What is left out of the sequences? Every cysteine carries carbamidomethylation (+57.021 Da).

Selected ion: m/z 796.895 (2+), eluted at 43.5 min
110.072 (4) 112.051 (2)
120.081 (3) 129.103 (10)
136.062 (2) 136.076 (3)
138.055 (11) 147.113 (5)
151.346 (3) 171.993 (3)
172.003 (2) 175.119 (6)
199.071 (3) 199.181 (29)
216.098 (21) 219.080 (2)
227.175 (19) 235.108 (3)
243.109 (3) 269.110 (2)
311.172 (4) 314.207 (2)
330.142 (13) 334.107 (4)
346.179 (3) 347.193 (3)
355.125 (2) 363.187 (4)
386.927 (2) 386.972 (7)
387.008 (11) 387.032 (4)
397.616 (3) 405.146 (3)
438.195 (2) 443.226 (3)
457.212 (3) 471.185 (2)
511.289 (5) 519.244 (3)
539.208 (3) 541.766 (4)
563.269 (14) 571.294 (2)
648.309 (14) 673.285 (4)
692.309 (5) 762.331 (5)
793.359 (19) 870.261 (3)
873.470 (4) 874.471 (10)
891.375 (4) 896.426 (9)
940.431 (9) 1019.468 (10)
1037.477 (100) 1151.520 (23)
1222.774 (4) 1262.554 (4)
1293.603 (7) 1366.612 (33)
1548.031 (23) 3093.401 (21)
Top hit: IISQNPFTESEAEK
Confidence in the match: 99%
Lower-ranked matches: none
Modifications: none
Calculated monoisotopic mass: 1591.7730 Da
Matched intensity: 60%
Cleavages seen: 10 of 13
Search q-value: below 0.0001
Explained peaks:
y9+ 1037.477
y12+ 1366.612
a2+ 199.181
y10+ 1151.520
internal SQ 216.098
y7+ 793.359
b2+ 227.175
y5+ 563.269
internal SQN 330.142
y1-H2O+ 129.103
y9-H2O+ 1019.468
y8+ 940.431
y6+ 692.309
y1+ 147.113
y11-NH3+ 1262.554
y3+ 347.193
internal QN 243.109
y9++ 519.244
imm F 120.081
internal PFT 346.179
internal ISQN 443.226
b3+ 314.207

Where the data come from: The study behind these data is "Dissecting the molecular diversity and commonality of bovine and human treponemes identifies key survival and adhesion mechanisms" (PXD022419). Experimental condition: organism: Treponema phagedenis; material: cell pellet. Digestion was done with trypsin. Instrument = Q Exactive.